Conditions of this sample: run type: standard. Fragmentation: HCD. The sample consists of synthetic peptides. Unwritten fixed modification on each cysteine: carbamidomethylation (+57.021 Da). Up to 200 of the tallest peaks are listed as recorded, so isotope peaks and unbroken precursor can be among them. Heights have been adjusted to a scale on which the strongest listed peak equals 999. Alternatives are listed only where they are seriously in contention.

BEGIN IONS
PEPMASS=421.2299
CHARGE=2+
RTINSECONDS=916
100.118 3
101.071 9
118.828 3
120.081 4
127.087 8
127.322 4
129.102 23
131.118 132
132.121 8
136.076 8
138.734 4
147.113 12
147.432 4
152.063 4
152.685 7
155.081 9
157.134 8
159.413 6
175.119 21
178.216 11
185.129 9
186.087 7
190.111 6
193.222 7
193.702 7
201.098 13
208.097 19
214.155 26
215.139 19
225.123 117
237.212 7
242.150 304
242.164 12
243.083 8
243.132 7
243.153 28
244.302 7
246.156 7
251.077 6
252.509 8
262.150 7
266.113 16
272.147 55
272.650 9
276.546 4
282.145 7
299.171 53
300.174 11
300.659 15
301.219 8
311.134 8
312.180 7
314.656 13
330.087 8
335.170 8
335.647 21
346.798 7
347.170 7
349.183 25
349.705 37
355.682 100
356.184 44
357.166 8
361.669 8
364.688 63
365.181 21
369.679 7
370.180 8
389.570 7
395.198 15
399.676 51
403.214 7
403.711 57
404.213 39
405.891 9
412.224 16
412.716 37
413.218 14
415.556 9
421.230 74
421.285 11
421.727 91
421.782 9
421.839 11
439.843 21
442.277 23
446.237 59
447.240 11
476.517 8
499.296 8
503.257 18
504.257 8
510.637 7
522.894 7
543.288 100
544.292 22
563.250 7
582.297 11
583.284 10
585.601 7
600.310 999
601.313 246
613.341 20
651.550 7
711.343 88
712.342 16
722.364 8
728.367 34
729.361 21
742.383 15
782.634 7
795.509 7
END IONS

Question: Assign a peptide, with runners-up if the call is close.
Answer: LQGPPSSR [99%]

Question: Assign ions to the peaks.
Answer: 101.07 (imm(Q)); 127.09 (internal-GP-CO); 155.08 (internal-GP); 175.12 (y1); 186.09 (internal-QG); 214.16 (a2); 225.12 (b2-NH3); 242.15 (b2); 262.15 (y2); 272.15 (y5²⁺); 272.65 (y5²⁺+i); 282.15 (b3-NH3); 299.17 (b3); 300.17 (b3+i); 300.66 (y6²⁺); 349.18 (y3); 355.68 (y7-H2O²⁺); 356.18 (y7-H2O²⁺+i); 364.69 (y7²⁺); 412.22 (prec-H2O²⁺); 412.72 (prec-NH3²⁺); 413.22 (prec-NH3²⁺+i); 421.23 (prec²⁺); 446.24 (y4); 447.24 (y4+i); 543.29 (y5); 544.29 (y5+i); 582.30 (y6-H2O); 583.28 (y6-NH3); 600.31 (y6); 601.31 (y6+i); 711.34 (y7-NH3); 712.34 (y7-NH3+i); 728.37 (y7)

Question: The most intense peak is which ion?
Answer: It is y6 at m/z 600.310: the last 6 residues (GPPSSR), charge 1+.

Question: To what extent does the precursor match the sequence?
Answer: The error is -0.1 ppm relative to the theoretical m/z of 421.2300.

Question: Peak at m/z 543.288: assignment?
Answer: m/z: 543.288 | Ion: y5 | Description: the last 5 residues (PPSSR), charge 1+

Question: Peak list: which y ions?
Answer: y1, y2, y3, y4, y5, y6 and y7.